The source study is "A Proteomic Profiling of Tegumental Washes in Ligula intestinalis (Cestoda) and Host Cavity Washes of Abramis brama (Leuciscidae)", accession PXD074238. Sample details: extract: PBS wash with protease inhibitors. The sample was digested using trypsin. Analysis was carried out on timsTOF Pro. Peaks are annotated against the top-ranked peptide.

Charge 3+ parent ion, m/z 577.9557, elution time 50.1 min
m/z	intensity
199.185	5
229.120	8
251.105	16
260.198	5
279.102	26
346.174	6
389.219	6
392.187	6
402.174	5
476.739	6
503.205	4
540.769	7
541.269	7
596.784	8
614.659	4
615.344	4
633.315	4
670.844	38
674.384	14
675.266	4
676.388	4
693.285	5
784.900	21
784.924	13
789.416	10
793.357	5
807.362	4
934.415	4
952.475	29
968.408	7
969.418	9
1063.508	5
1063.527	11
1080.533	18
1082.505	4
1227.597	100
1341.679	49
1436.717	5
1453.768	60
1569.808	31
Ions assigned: 260.198 -> y2 +LK, 674.384 -> y5 +REE, 789.416 -> y6 +D, 952.475 -> y7 +Y, 476.739 -> y7²⁺, 1080.533 -> y8 +Q, 540.769 -> y8²⁺, 1227.597 -> y9 +F, 670.844 -> y10²⁺ +L, 1453.768 -> y11 +L, 784.900 -> y12²⁺ +D, 279.102 -> b2 +YD, 392.187 -> b3 +L, 1063.508 -> y8-NH3, 1436.717 -> y11-NH3, 251.105 -> a2, 229.120 -> int DL, 389.219 -> int LFQ, 541.269 -> y8²⁺ 13C
Rank 1: YDLLFQYDREELK, 0.99
PTMs: none
Precursor error: -3.6 ppm
Share of listed intensity explained: 67%
Backbone bonds with an ion: 9 of 12
Observed mass: 1730.845 Da
Order taken from the database: R9-E11, L12-K13